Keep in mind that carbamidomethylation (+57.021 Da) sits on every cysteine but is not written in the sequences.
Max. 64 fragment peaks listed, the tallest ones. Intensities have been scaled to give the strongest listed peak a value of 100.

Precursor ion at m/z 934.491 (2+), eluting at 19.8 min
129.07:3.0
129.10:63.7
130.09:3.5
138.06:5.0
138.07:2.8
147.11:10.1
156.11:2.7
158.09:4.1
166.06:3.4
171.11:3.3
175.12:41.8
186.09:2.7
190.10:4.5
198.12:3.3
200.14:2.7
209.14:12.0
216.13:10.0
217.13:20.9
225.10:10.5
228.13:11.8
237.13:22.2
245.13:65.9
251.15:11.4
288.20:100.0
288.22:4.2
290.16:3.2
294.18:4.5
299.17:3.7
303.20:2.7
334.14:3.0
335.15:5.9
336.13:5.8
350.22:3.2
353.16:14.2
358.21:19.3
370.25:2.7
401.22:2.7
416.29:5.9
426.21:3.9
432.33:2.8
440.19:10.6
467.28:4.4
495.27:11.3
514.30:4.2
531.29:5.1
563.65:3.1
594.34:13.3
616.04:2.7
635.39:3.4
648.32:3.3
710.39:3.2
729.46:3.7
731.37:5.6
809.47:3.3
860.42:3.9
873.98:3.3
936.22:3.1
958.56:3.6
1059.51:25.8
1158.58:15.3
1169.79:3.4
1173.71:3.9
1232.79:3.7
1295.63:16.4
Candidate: SKPFIHVAQEAEQDLR
Reliability: 0.95
Competing matches: none in contention
Modifications: none; Calculated monoisotopic mass: 1866.9588 Da; Explained intensity: 44%; Bonds covered: 9 of 15; Precursor neutral mass: 1866.967 Da; Residues whose order the peaks leave open: S1-K2, P3-I5, A8-Q9, A11-E12, Q13-D14
Fragment annotation:
- 158.09: y1-NH3
- 175.12: y1
- 198.12: b2-H2O
- 216.13: b2
- 288.20: y2
- 299.17: internal VAQ
- 350.22: internal IHV
- 358.21: internal PFI
- 495.27: internal PFIH
- 531.29: y4
- 594.34: internal PFIHV
- 648.32: y11++
- 710.39: b6
- 731.37: y6
- 809.47: b7
- 860.42: y7
- 1059.51: y9
- 1158.58: y10
- 1295.63: y11

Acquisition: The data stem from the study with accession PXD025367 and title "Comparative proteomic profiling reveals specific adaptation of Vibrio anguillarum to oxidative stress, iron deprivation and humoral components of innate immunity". In terms of species, the sample is from Vibrio anguillarum. Proteolytic enzyme: trypsin. How were the spectra acquired? On Q Exactive, using HCD.